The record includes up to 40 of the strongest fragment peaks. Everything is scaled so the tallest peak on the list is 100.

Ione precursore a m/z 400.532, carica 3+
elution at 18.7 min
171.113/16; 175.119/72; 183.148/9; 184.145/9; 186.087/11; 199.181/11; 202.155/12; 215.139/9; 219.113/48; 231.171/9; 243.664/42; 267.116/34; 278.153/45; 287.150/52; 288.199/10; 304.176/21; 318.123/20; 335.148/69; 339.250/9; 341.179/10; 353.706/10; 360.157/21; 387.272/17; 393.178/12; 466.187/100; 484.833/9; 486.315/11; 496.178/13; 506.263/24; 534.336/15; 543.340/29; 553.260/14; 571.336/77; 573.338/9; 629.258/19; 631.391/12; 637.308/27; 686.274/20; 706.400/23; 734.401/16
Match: FRPLGYMC(cam)R (secure, 99%)
Matched intensity: 54%
Cleavages seen: 6 of 8
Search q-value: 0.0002
Precursor neutral mass: 1198.574 Da
Fragment ions: internal LG 171.11; y1 175.12; b2-NH3 287.15; b2 304.18; y2-NH3 318.12; y2 335.15; y3 466.19; a5 543.34; b5 571.34; y4 629.26; y5 686.27; a6 706.40; b6 734.40

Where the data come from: The sample was taken from Mustela nigripes. Recorded for this sample: material: semen (pooled by diet group); method: C18 nanoLC 60 min, Orbitrap Exploris 480, data-dependent acquisition. The enzyme used for digestion was trypsin.